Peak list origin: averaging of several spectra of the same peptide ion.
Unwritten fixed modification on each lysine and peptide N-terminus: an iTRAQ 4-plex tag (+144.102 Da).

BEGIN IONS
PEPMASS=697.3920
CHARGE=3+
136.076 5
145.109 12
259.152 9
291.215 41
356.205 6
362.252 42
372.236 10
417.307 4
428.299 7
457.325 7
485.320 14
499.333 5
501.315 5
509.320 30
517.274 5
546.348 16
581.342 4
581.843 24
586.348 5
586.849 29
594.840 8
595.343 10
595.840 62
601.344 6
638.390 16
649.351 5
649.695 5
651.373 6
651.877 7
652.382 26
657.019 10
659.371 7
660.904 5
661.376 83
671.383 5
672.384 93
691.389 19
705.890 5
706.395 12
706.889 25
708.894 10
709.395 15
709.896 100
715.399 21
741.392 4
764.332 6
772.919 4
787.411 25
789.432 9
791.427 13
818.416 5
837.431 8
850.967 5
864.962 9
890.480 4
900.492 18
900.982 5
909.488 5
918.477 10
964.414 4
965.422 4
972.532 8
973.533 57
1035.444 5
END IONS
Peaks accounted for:
291.215 y1
362.252 y2
509.320 y3
672.384 y4
787.411 y5
900.492 y6
586.849 y7^2
651.373 y8^2
715.399 y9^2
772.919 y10^2
837.431 y11^2
417.307 b1
546.348 b2
661.376 b3
789.432 b4
918.477 b5
595.840 b6^2
652.382 b7^2
709.896 b8^2
791.427 b9^2
864.962 b10^2
706.395 y9-H2O^2
706.889 y9-NH3^2
890.480 a5
691.389 prec-H2O^3
501.315 KLD internal
136.076 imm Y
145.109 cleaved tag
651.877 y8^2 isotope
Likeliest peptide: KEDQEKLDYFAK (prob. 0.99)
Modifications: only the fixed ones; Explained intensity: 71%

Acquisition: The analysed material came from Plasmodium falciparum. Precursors were fragmented using HCD.